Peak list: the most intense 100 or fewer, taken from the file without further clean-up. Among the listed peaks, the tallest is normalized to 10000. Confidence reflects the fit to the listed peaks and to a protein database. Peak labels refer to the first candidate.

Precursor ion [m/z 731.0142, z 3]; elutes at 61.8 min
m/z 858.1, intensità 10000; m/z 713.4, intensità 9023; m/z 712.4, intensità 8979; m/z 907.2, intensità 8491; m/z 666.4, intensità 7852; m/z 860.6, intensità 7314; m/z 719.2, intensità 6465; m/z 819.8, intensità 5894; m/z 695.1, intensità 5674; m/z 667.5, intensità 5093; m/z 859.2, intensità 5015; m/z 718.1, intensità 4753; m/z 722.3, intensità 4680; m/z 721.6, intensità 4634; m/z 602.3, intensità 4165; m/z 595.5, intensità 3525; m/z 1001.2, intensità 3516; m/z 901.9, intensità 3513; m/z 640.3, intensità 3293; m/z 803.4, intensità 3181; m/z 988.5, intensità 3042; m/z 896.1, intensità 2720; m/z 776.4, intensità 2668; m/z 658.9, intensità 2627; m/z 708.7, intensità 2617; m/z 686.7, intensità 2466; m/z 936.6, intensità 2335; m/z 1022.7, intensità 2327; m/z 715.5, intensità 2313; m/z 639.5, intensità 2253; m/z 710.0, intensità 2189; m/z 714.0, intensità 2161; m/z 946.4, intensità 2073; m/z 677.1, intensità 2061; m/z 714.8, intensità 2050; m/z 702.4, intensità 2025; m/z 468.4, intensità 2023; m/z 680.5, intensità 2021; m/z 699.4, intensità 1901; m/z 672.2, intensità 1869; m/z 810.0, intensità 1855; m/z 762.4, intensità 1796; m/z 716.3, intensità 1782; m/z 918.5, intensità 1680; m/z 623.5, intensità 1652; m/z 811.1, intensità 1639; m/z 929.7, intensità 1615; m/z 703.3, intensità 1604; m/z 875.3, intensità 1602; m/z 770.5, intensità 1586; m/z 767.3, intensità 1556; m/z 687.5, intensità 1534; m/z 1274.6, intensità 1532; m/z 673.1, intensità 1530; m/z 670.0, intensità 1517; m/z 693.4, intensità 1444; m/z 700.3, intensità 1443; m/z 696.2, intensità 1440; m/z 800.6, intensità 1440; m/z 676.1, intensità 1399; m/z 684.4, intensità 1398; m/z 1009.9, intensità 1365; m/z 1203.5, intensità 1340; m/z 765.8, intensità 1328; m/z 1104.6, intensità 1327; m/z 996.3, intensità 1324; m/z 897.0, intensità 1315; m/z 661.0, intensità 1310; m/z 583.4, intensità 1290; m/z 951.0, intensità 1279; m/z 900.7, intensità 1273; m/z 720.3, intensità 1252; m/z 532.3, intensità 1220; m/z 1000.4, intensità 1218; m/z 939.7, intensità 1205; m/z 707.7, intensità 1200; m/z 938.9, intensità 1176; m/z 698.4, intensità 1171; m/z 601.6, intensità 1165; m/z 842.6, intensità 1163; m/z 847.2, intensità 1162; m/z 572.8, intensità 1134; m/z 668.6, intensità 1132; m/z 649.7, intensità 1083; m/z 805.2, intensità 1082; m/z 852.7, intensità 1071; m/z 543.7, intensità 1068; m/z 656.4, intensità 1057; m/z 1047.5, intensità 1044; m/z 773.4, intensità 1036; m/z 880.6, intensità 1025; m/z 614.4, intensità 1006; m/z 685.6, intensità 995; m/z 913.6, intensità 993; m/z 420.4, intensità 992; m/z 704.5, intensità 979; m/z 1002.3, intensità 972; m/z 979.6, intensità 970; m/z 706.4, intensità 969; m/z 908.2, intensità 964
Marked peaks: 420.4 (y4), 583.4 (y5 +Y), 640.3 (y6 +G), 803.4 (y7 +Y), 860.6 (y8 +G), 988.5 (y9 +Q), 572.8 (y11^2+ +GV), 623.5 (y12^2+ +T), 658.9 (y13^2+ +A), 715.5 (y14^2+ +L), 762.4 (b7), 875.3 (b8 +L), 946.4 (b9 +A), 1047.5 (b10 +T), 1104.6 (b11 +G), 1203.5 (b12 +V), 602.3 (b12^2+), 666.4 (b13^2+ +Q), 695.1 (b14^2+ +G), 776.4 (b15^2+ +Y), 951.0 (b18^2+ +GYE), 979.6 (b19^2+ +G)
Ranking:
#1 TAENFAQLATGVQGYGYEGSK	0.99
Modifications: none
Molecular formula: C96H143N25O34
Precursor mass error: -1.0 ppm
Share of listed intensity explained: 25%
Backbone bonds with an ion: 13 of 20
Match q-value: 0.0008
Measured neutral mass: 2190.021 Da
Residues the ladder does not order: T1-Q7, S20-K21

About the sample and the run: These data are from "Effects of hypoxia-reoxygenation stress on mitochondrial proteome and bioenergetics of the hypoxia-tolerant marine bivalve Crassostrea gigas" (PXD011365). Organism: Magallana gigas. Sample conditions: material: gill mitochondria. The protease here was trypsin. Tandem mass spectra were obtained by CID. Fragment m/z values are accurate only to about 0.5.